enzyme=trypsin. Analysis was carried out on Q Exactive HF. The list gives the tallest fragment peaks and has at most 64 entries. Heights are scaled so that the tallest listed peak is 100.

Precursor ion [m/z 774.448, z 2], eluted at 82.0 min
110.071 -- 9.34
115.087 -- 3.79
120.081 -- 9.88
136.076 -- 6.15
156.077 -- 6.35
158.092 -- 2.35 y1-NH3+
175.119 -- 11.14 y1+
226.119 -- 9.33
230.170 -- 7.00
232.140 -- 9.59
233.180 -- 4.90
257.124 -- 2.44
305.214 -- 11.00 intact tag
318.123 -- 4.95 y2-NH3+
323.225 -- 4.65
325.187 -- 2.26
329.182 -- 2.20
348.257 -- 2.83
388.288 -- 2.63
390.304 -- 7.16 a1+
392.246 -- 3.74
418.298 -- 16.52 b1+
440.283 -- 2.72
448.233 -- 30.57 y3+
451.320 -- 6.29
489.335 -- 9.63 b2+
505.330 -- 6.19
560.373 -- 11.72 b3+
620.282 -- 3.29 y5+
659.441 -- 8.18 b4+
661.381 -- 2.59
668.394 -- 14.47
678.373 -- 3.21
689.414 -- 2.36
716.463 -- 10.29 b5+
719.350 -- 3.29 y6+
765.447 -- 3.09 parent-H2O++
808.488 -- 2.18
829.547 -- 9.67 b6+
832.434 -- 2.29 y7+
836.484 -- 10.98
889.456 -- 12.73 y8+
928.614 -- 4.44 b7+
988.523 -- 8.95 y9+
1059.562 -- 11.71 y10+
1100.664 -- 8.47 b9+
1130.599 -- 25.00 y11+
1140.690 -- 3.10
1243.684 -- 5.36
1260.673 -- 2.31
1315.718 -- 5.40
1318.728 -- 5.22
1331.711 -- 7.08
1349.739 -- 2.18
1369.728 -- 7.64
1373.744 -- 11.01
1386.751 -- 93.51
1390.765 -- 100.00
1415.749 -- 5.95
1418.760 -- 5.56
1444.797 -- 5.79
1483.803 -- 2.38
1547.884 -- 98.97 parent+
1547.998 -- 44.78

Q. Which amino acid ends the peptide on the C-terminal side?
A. Arginine, i.e. R.

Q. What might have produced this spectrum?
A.
  (tmtpro)-LAAVGLVGDLC(cam)R	0.99

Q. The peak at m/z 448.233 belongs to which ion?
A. The ion at m/z 448.233 is y3+, corresponding to the last 3 residues (LCR), charge 1+.

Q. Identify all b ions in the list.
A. b1, b2, b3, b4, b5, b6, b7 and b9.

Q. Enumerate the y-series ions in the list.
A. y1, y3, y5, y6, y7, y8, y9, y10 and y11.

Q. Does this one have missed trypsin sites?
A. No, none.